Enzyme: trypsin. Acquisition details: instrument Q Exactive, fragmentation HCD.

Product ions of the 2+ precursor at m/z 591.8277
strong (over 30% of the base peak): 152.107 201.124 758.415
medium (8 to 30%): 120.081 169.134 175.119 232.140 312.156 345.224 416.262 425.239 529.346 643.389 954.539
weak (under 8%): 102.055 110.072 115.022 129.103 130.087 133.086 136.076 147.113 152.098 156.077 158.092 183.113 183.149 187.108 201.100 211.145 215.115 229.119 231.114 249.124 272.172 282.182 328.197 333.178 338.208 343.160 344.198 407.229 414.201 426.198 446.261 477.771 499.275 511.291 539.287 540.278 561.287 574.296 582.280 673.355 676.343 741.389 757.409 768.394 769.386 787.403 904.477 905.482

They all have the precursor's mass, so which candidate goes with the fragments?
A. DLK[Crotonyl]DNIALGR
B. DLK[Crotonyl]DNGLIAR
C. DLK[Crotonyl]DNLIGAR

A, sequence DLK[Crotonyl]DNIALGR. Matched b and y ions per candidate: 11 for A, 8 for B and 9 for C.

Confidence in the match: confident
What each peak is: 758.42 (y7+) | 201.12 (a2+) | 416.26 (y4+) | 954.54 (y8+) | 643.39 (y6+) | 232.14 (y2+) | 425.24 (b3+) | 175.12 (y1+) | 345.22 (y3+) | 312.16 (K[Crotonyl]D internal) | 529.35 (y5+) | 477.77 (y8++) | 229.12 (b2+) | 426.20 (K[Crotonyl]DN internal) | 741.39 (y7-NH3+) | 158.09 (y1-NH3+) | 343.16 (DNI internal) | 215.12 (y2-NH3+) | 414.20 (DNIA internal) | 407.23 (b3-H2O+) | 539.29 (LK[Crotonyl]DN internal) | 328.20 (y3-NH3+)